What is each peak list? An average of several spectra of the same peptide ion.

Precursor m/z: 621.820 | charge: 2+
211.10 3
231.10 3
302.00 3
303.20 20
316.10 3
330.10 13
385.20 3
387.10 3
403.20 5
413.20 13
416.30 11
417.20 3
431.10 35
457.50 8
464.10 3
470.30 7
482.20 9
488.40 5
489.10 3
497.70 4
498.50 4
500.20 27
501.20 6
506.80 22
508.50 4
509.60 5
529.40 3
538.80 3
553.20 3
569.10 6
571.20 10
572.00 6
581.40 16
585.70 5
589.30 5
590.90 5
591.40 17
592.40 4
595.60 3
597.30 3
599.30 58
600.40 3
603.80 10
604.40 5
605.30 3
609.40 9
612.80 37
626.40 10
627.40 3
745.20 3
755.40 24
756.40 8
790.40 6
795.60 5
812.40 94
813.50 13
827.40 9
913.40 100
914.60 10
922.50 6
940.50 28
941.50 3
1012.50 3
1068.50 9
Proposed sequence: DDVTGEPLIQR
Probability correct: 0.99
Mods: none; Formula: C52H87N15O20; Theoretical neutral mass: 1241.6252 Da; Intensity explained: 72%; Backbone bonds with an ion: 9 of 10; From protein: Adenylate kinase (adk1, P33075); Protein positions: 154-164
Fragment ions: b2+ 231.10; y2+ 303.20; b3+ 330.10; a4+ 403.20; b4-H2O+ 413.20; y3+ 416.30; y3+ iso1 417.20; b4+ 431.10; y9++ 506.80; y4+ 529.40; b6-H2O+ 599.30; b6-H2O+ iso1 600.40; y5-NH3+ 609.40; precursor-H2O++ 612.80; y5+ 626.40; y5+ iso1 627.40; y6+ 755.40; y6+ iso1 756.40; y7+ 812.40; y7+ iso1 813.50; b8+ 827.40; y8+ 913.40; y8+ iso1 914.60; b9-H2O+ 922.50; b9+ 940.50; b9+ iso1 941.50; y9+ 1012.50; b10+ 1068.50

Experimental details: The sample is from Schizosaccharomyces pombe. How were the ions fragmented? By CID. Low-resolution MS/MS; allow 0.5 m/z on fragment masses.